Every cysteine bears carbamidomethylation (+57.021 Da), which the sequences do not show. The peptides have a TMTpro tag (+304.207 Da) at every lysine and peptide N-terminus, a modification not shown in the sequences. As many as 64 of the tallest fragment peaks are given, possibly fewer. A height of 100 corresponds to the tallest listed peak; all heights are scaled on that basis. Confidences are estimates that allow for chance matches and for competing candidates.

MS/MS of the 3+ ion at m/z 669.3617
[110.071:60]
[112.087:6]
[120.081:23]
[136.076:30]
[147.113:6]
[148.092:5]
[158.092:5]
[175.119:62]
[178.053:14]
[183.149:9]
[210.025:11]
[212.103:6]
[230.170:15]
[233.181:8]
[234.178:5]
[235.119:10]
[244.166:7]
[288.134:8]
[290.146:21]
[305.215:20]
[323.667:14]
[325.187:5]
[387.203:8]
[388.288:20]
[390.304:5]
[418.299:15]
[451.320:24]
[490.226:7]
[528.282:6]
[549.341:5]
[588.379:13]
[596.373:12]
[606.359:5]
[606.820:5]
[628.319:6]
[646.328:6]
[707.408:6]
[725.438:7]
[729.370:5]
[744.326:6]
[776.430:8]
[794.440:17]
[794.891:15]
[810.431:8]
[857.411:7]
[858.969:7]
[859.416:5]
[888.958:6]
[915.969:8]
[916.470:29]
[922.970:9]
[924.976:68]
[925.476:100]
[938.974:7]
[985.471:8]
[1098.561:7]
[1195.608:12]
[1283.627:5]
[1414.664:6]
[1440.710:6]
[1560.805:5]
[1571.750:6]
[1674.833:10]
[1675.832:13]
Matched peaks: 175.119 (y1) | 290.146 (y2) | 305.215 (intact tag) | 794.440 (b5) | 418.299 (b1) | 794.891 (y14^2) | 323.667 (y5^2) | 1195.608 (y10-17) | 985.471 (y8-17) | 776.430 (b5-18) | 857.411 (y7-17) | 490.226 (y4) | 858.969 (b13^2) | 1098.561 (y9-17) | 1440.710 (y13-17) | 744.326 (y6-17) | 1571.750 (y14-17) | 707.408 (b4) | 628.319 (y5-18) | 646.328 (y5) | 112.087 (imm R-17) | 158.092 (y1-17) | 606.820 (y10^2) | 606.359 (b3) | 729.370 (y13^2) | 390.304 (a1) | 549.341 (b2)
ID: IMGTSPLQIDRAEDR, near certain, 99%
PTMs: only the fixed ones
Chemical formula: C78[13C]7H145N23[15N]2O28S
Calculated monoisotopic mass: 2005.0587 Da
Precursor mass error: +2.3 ppm
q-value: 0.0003
Species: Mus musculus

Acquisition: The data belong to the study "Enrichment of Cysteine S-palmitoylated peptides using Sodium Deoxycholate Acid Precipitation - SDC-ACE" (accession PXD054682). Species listed for the study: Acyrthosiphon pisum and Mus musculus. Sample conditions: material: tissue membrane protein fraction (pooled TMT mix of six tissues); tmt channels: kidney, heart, brain, liver, brown adipose tissue, white adipose tissue (2 replicates each), tissue mixture; extract: SDC-ACE enriched de-palmitoylated peptides; method: TMTpro labelling, high pH RP fractionation, Orbitrap Exploris 480, HCD; fraction: high pH fraction 05. The protein sample was treated with trypsin for digestion. How were the ions fragmented? By HCD.